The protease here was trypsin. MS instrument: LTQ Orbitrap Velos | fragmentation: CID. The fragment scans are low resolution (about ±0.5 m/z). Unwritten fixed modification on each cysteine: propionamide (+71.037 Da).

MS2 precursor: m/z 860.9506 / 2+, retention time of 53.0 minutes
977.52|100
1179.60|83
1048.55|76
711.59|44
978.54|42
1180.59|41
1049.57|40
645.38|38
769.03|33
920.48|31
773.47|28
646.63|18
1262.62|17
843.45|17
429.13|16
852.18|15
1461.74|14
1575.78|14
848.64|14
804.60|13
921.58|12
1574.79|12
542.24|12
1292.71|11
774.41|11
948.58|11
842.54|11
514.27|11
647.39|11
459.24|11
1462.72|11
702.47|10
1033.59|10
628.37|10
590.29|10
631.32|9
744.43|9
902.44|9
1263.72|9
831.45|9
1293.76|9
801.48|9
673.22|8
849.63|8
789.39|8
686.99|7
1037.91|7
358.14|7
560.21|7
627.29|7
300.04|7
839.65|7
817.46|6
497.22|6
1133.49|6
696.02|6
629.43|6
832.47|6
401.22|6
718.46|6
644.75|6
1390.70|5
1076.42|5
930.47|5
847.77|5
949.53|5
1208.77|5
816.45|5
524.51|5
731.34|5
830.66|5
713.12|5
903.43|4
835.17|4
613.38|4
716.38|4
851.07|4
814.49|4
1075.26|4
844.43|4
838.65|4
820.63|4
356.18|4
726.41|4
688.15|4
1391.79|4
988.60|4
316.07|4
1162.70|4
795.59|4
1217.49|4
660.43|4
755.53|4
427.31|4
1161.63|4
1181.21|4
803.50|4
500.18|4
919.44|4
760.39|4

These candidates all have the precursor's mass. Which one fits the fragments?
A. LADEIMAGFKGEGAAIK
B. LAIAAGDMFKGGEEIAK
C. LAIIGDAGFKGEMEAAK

LADEIMAGFKGEGAAIK, candidate A.

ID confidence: 0.99
Ions assigned: 977.52 is y10+; 1179.60 is y12+; 1048.55 is y11+; 711.59 is y14++; 978.54 is y10+ 13C; 1180.59 is y12+ 13C; 1049.57 is y11+ 13C; 645.38 is y7+; 769.03 is y15++; 920.48 is y9+; 773.47 is y8+; 1262.62 is b12+; 429.13 is b4+; 852.18 is p-H2O++; 1461.74 is b15+; 1575.78 is b16+ 13C; 804.60 is y16++; 921.58 is y9+ 13C; 1574.79 is b16+; 542.24 is b5+; 1292.71 is y13+; 774.41 is y8+ 13C; 948.58 is b9+; 514.27 is a5+; 459.24 is y5+; 1462.72 is b15+ 13C; 702.47 is y14-H2O++; 628.37 is y7-NH3+; 590.29 is y12++; 744.43 is b7+; 902.44 is y9-H2O+; 1263.72 is b12+ 13C; 1293.76 is y13+ 13C; 801.48 is b8+; 673.22 is b6+; 627.29 is y7-H2O+; 300.04 is b3+; 1133.49 is b11+; 401.22 is a4+; 1390.70 is b14+; 1076.42 is b10+; 930.47 is b9-H2O+; 949.53 is b9+ 13C; 716.38 is a7+; 726.41 is b7-H2O+; 1391.79 is b14+ 13C; 755.53 is y8-H2O+; 1161.63 is y12-H2O+